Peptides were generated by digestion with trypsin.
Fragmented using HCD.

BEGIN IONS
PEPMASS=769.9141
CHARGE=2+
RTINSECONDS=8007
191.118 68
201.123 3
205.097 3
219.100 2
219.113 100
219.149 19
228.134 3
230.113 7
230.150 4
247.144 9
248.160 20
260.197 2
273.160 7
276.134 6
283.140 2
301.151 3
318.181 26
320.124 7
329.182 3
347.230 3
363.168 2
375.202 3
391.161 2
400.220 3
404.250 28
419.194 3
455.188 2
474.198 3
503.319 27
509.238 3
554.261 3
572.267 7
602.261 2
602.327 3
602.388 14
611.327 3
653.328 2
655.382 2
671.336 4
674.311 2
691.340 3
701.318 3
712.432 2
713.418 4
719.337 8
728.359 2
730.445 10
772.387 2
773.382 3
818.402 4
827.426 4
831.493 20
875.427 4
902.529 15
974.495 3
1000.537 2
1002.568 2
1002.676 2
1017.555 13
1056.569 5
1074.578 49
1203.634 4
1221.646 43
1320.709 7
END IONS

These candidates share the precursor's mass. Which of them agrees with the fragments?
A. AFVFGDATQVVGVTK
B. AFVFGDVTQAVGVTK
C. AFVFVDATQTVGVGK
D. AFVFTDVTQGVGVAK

Option A, AFVFGDATQVVGVTK.

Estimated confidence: 0.99
Ion assignments:
m/z 248.160: y2+ +TK
m/z 347.230: y3+ +V
m/z 404.250: y4+ +G
m/z 503.319: y5+ +V
m/z 602.388: y6+ +V
m/z 730.445: y7+ +Q
m/z 831.493: y8+ +T
m/z 902.529: y9+ +A
m/z 1017.555: y10+ +D
m/z 1074.578: y11+ +G
m/z 1221.646: y12+ +F
m/z 611.327: y12++
m/z 1320.709: y13+ +V
m/z 219.113: b2+ +AF
m/z 318.181: b3+ +V
m/z 230.150: y2-H2O+
m/z 712.432: y7-H2O+
m/z 713.418: y7-NH3+
m/z 1000.537: y10-NH3+
m/z 1056.569: y11-H2O+
m/z 1203.634: y12-H2O+
m/z 602.327: y12-H2O++
m/z 191.118: a2+
m/z 201.123: internal VT
m/z 205.097: internal FG
m/z 219.149: internal FV-CO
m/z 228.134: internal QV
m/z 230.113: internal TQ
m/z 247.144: internal FV
m/z 283.140: internal ATQ-H2O
m/z 301.151: internal ATQ
m/z 320.124: internal FGD
m/z 329.182: internal TQV
m/z 391.161: internal FGDA
m/z 400.220: internal ATQV
m/z 419.194: internal VFGD